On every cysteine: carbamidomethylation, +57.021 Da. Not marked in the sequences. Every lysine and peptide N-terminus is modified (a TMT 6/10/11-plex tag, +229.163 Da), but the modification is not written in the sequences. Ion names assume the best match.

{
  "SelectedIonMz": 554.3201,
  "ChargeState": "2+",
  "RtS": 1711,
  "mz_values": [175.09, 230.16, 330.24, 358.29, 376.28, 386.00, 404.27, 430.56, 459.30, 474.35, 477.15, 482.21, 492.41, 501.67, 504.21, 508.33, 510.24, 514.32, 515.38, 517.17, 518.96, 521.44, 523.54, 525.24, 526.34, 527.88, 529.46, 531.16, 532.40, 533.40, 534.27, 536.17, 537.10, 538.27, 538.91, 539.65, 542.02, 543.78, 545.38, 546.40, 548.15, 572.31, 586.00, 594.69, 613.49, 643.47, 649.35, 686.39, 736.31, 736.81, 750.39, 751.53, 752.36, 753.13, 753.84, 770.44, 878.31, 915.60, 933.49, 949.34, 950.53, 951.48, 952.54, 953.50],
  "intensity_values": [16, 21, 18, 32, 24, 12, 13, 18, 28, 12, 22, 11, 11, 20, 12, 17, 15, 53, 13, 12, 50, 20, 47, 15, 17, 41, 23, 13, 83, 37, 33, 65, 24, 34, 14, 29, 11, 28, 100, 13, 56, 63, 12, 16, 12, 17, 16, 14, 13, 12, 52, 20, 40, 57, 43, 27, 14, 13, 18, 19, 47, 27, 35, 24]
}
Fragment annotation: 175.09 (y1), 536.17 (y4), 649.35 (y5), 750.39 (y6), 358.29 (b1), 459.30 (b2), 572.31 (b3), 770.44 (b5), 933.49 (b6), 330.24 (a1), 545.38 (p-H2O^2+), 537.10 (y4 isotope), 751.53 (y6 isotope)
Interpretation: QTLPTYR
Assignment confidence: good
Next best: none found
Modified residues: only the fixed ones
Calculated mass: 1106.6287 Da
Precursor mass error: -2.8 ppm
Share of listed intensity explained: 27%
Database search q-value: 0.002
Observed mass: 1106.626 Da
Residues whose order the peaks leave open: P4-T5

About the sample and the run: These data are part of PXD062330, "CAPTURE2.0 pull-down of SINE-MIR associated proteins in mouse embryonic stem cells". Sample source (organism): Mus musculus. The sample: strain: embryonic stem cells; material: cells; extract: CAPTURE2.0 biotin pull-down (biotinylated dCas9 with MIR-targeting sgRNAs). Digestion enzyme: trypsin. Data were collected with CID fragmentation on Orbitrap Eclipse. Fragment tolerance: 0.5 m/z.